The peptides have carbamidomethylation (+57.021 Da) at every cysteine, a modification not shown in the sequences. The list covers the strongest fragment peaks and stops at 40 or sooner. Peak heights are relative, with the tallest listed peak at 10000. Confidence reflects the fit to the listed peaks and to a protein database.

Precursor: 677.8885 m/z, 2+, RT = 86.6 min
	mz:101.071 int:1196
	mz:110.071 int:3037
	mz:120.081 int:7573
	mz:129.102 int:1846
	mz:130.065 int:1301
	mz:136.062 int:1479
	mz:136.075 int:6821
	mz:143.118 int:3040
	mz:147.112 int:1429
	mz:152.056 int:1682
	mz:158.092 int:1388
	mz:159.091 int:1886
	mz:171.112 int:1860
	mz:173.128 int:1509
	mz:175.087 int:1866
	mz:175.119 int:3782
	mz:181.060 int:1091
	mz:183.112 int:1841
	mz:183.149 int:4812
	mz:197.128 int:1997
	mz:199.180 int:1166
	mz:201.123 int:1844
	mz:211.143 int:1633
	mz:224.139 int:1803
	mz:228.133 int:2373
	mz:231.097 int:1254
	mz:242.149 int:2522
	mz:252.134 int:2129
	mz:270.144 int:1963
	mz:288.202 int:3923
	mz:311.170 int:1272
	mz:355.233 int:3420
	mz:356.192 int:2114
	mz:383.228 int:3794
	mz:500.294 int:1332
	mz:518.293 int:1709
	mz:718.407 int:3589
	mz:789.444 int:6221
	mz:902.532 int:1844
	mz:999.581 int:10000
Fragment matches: 175.12 y(1) | 288.20 y(2) | 518.29 y(4) | 718.41 y(6) | 789.44 y(7) | 902.53 y(8) | 999.58 y(9) | 500.29 y(9)²⁺ | 242.15 b(3) | 356.19 b(4) | 158.09 y(1)-NH3 | 224.14 b(3)-H2O | 101.07 a(2) | 383.23 PIAT internal
Suggested sequence: AGLNPIATVTELR - very strong, 99%
Formula: C59H103N17O19
Share of listed intensity explained: 42%
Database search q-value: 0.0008
Protein: T-complex protein 1 subunit delta (Bma-cct-4, A0A1I9G4C8)
Precursor neutral mass: 1353.762 Da
Cleavage: one end was not made by the enzyme
Order not shown by the fragments: A1-L3, T8-V9, T10-E11

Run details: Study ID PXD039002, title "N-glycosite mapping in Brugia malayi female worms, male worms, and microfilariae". This one is from Brugia malayi. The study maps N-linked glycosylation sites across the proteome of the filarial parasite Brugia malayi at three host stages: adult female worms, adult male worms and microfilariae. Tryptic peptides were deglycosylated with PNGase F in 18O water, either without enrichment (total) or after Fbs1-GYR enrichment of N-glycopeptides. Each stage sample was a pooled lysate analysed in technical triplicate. Sample conditions: material: microfilariae; time: microfilariae; treatment: PNGase F deglycosylation in 18O water; extract: total tryptic peptides (no enrichment). Enzymatic digestion was performed using trypsin. Peptides were fragmented with HCD and the spectra were recorded on Q Exactive.